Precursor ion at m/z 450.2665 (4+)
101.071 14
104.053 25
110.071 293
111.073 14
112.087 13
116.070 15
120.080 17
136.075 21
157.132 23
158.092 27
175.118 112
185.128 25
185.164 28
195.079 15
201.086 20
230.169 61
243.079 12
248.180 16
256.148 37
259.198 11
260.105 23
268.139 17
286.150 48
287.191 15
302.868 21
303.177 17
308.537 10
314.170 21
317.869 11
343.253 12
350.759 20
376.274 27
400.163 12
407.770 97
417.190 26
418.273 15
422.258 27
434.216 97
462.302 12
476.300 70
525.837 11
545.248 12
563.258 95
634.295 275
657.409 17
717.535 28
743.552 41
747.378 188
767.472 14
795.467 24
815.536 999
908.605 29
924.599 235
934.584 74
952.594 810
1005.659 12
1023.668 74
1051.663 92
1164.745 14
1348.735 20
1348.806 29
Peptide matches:
  [+229.1629]-IK[+229.1629]DHVLAEMQR, secure, 99%
Formula: C73[13C]8H138N20[15N]2O21S; Calculated monoisotopic mass: 1797.0337 Da; Precursor error: +1.8 ppm; Bonds covered: 10 of 10; Precursor neutral mass: 1797.037 Da
Ions assigned:
101.071  immonium Q
104.053  immonium M
110.071  immonium H
111.073  immonium H M+1
112.087  immonium R-NH3
157.132  internal-LA-CO
158.092  y1-NH3
175.118  y1
185.128  internal-LA
201.086  internal-AE
230.169  cleaved tag
260.105  internal-MQ
286.150  y2-NH3
303.177  y2
314.170  internal-LAE
343.253  b1
350.759  b2++
417.190  y3-NH3
434.216  y3
545.248  y4-H2O
563.258  y4
634.295  y5
747.378  y6
815.536  b3
924.599  a4
934.584  b4-H2O
952.594  b4
1023.668  a5
1051.663  b5
1164.745  b6

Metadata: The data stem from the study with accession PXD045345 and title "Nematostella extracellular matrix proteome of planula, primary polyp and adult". Origin (species): Nematostella vectensis. Recorded for this sample: material: decellularized mesoglea (extracellular matrix). Digestion protease: trypsin. What were the spectra measured on? Q Exactive.